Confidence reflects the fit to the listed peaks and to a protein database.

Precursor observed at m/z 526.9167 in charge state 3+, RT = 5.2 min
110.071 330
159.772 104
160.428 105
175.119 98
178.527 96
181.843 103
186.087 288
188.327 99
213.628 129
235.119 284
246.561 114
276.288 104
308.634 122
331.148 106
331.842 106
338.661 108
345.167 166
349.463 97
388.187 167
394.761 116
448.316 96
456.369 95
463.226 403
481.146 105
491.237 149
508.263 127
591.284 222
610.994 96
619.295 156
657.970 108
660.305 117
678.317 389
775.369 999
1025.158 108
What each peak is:
175.12 → y1
463.23 → y5
591.28 → y6
678.32 → y7
775.37 → y8
388.19 → y8++
235.12 → b2
491.24 → b5
619.30 → b6
338.66 → b7++
660.31 → y7-H2O
331.15 → y7-NH3++
345.17 → b3-H2O
186.09 → internal-GQ
110.07 → immonium H
Proposed peptide: HPQAGQGQPSQSGSGR
Match confidence: high
Also possible: nothing close
Mods: none
Elemental formula: C62H99N25O24
Theoretical neutral mass: 1577.7295 Da
Error: -0.8 ppm
Intensity explained: 66%
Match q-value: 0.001
Taxon: Mus musculus
Observed mass: 1577.728 Da

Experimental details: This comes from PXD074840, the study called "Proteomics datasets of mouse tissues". The sample material stems from Mus musculus. Conditions of this sample: strain: C57BL/6N; sex: male and female mixed in TMT set. Digestion protease: trypsin. MS instrument: Orbitrap Exploris 240 | fragmentation: HCD.